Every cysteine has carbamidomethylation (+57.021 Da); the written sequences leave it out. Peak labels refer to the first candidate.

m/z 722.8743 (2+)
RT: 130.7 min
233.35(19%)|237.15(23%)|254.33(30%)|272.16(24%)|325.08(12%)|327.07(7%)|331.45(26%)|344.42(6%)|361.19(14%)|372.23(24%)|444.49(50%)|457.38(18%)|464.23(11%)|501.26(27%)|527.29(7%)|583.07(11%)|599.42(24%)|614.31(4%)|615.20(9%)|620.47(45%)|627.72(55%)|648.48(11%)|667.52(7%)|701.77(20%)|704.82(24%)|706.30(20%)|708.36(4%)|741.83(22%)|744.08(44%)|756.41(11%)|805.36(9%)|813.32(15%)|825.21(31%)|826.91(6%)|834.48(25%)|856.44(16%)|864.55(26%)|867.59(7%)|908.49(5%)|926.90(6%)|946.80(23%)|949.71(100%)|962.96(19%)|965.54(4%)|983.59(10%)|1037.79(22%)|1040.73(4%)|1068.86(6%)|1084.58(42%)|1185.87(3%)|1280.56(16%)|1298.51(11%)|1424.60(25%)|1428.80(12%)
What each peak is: y3+ +ALK 331.45, y4+ +L 444.49, y5+ +G 501.26, y6+ +I 614.31, y8+ +YS 864.55, y10+ +GY 1084.58, y11+ +T 1185.87, b4+ 361.19, b7+ +GYY 744.08, b13+ 1298.51, b8-H2O+ 813.32, b10-H2O+ 983.59, b13-H2O+ 1280.56
Best match: DGSTGYYSIGLALK (very strong, 99%)
Elemental formula: C65H101N15O22
Residues the ladder does not order: D1-S3, G5-Y6, A12-L13

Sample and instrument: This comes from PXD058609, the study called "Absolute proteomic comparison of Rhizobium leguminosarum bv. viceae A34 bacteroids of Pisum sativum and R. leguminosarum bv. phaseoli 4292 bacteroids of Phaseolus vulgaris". Conditions of this sample: material: root nodule bacteroids. Enzyme used for proteolysis: trypsin. These are CID spectra acquired on LTQ Orbitrap. Expect fragment mass errors of up to 0.5 m/z.